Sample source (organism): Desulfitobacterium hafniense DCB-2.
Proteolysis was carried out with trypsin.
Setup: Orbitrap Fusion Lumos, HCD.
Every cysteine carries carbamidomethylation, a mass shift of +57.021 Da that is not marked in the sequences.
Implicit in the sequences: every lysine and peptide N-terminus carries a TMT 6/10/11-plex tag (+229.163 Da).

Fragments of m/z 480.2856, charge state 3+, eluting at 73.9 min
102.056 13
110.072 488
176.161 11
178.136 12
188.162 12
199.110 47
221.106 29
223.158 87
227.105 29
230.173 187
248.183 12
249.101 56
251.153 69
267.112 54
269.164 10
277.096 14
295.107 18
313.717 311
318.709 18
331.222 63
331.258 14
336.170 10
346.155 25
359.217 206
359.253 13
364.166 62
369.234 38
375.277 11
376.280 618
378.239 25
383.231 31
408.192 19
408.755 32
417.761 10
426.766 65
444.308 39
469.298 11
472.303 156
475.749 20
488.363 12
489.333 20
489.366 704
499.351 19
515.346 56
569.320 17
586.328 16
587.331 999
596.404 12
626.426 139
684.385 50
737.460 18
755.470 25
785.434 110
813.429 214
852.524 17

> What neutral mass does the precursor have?
1437.835 Da, from (m/z − 1.00728) × 3.

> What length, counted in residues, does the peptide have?
Peptide length = 8 residues.

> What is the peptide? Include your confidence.
ELDPEHLK
Confidence: high

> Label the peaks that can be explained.
102.056 (immonium E), 110.072 (immonium H), 199.110 (internal-PE-CO), 223.158 (internal-HL-CO), 227.105 (internal-PE), 230.173 (cleaved tag), 249.101 (internal-EH-H2O), 251.153 (internal-HL), 267.112 (internal-EH), 313.717 (y3 2+), 331.222 (a1), 346.155 (internal-PEH-H2O), 359.217 (b1), 359.253 (y1-NH3), 364.166 (internal-PEH), 369.234 (y4-H2O 2+), 376.280 (y1), 378.239 (y4 2+), 417.761 (y5-H2O 2+), 426.766 (y5 2+), 444.308 (a2), 472.303 (b2), 475.749 (b6 2+), 489.366 (y2), 569.320 (b3-H2O), 587.331 (b3), 626.426 (y3), 684.385 (b4), 737.460 (y4-H2O), 755.470 (y4), 785.434 (a5), 813.429 (b5), 852.524 (y5)

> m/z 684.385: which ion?
The ion b4 gives the peak at m/z 684.385; it corresponds to the first 4 residues (ELDP), charge 1+.

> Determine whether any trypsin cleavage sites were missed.
None.